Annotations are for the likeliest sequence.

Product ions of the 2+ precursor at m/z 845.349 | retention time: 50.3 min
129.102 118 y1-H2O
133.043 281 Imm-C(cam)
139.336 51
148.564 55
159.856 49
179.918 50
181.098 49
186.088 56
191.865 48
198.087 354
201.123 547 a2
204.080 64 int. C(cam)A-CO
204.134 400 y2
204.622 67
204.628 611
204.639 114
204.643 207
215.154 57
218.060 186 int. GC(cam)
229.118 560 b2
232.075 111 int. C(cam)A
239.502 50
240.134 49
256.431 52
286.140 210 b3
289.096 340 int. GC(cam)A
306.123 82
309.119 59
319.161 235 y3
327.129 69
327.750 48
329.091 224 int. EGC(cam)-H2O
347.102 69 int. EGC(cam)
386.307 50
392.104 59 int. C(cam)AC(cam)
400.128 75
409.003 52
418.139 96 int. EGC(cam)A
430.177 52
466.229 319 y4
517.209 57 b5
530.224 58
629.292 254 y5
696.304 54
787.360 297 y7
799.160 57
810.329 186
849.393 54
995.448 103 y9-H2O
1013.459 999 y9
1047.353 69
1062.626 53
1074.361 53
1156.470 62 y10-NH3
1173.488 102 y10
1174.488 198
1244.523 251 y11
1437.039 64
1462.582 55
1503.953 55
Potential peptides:
* VEGC(cam)AC(cam)PEGTYFDGK	99%
Formula: C71H104N18O26S2
Calculated mass: 1688.6811 Da
Matched intensity: 64%
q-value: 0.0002
Stretches of unproven order: V1-E2, P7-E8, G9-T10, G14-K15

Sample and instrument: The sample was digested using trypsin. Instrument: Q Exactive.